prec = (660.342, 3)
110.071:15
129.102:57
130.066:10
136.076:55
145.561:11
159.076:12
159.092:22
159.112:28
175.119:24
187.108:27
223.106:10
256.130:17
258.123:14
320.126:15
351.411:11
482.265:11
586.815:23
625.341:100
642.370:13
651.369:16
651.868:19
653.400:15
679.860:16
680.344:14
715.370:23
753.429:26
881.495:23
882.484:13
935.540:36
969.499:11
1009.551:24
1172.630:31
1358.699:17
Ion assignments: immonium Y (136.08); immonium W (159.09); a2 (159.11); y1 (175.12); b2 (187.11); b3-H2O (256.13); AW internal (258.12); y10^2+ (586.82); y6 (625.34); y11^2+ (679.86); y12^2+ (715.37); y7 (753.43); y8 (881.50); y9 (1009.55); y10 (1172.63); y11 (1358.70)
Likeliest peptide: VSSYLAWYQQKPGQAPR, secure, 99%
Modifications: none
Molecular formula: C91H135N25O25
Observed mass: 1978.004 Da
Specificity: one end was not made by the enzyme
Stretches of unproven order: V1-S2, S3-L5, P12-P16

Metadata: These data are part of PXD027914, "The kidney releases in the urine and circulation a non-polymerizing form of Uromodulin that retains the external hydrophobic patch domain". The sample was prepared from Homo sapiens. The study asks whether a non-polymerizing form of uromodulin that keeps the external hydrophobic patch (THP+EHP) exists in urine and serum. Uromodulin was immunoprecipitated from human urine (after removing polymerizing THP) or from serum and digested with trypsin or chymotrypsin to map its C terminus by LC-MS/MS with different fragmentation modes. Sample details: material: urine; method: Orbitrap Exploris 480, FAIMS 3 compensation voltages, 180 min gradient. The protease used was trypsin. Fragment ions were generated by HCD.